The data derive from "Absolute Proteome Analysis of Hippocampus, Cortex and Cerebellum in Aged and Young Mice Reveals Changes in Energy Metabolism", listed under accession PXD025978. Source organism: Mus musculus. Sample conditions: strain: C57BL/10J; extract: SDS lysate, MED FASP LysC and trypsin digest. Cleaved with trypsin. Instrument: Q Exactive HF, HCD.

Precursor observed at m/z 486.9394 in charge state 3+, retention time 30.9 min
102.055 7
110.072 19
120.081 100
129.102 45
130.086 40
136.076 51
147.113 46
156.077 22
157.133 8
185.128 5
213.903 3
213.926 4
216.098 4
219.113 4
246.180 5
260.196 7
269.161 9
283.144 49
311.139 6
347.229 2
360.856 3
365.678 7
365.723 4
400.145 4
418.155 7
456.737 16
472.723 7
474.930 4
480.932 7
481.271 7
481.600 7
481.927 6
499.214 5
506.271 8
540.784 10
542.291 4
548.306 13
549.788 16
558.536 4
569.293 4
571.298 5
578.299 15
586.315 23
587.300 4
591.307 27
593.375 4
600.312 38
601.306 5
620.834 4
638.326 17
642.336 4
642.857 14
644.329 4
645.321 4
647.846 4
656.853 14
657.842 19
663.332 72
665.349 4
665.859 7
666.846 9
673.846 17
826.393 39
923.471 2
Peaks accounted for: 147.113 y1 | 260.196 y2 | 456.737 b7^2 | 506.271 b8^2 | 549.788 b9^2 | 600.312 b10^2 | 656.853 b11^2 | 129.102 y1-18 | 130.086 y1-17 | 540.784 b9-18^2 | 591.307 b10-18^2 | 647.846 b11-18^2 | 480.932 p-18^3 | 102.055 immonium E | 481.271 p-18^3 iso1
What it could be: {"RRNIENEVSTLK": "90%"}
Modified residues: none
Elemental formula: C60H107N21O21
Monoisotopic mass: 1457.7950 Da
Precursor error: +0.9 ppm
Intensity explained: 31%
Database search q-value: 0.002
Protein: Rho-associated protein kinase 1 (Rock1, P70335)